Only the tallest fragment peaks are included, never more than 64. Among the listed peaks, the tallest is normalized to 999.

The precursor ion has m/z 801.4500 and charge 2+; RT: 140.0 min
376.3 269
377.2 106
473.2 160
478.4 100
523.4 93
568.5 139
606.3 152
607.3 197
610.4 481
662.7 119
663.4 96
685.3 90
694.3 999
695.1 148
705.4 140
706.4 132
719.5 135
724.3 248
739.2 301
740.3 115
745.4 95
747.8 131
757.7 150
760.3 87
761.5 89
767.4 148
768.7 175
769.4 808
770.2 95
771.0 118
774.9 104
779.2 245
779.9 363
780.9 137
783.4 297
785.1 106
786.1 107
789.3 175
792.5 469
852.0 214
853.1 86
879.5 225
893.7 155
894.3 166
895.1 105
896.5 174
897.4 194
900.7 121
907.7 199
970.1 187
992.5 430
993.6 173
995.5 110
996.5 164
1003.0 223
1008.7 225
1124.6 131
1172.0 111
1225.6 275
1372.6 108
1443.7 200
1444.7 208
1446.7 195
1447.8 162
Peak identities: {"376.3": "y1", "377.2": "b1", "478.4": "b2", "523.4": "y2", "606.3": "b3", "610.4": "y3", "705.4": "b4", "792.5": "precursor-H2O++", "879.5": "y6-H2O", "897.4": "y6", "992.5": "b7", "993.6": "b7 isotope", "996.5": "y7", "1124.6": "y8", "1225.6": "y9"}
Peptide call: [TMT6plex]-FTQVTAN[Deamidated]SFK[TMT6plex]
Match confidence: leaning, 80%
Other possibilities: [TMT6plex]-FTQ[Deamidated]VTANSFK[TMT6plex], doubtful, 15%
Source protein: Collagen alpha-1(XII) chain (Col12a1, Q60847)
Measured neutral mass: 1600.885 Da

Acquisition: Source species: Mus musculus. Protein digestion was performed with trypsin. Mass spectrometer: Orbitrap Fusion Lumos. Fragmentation method: CID. Fragment m/z values are accurate only to about 0.5.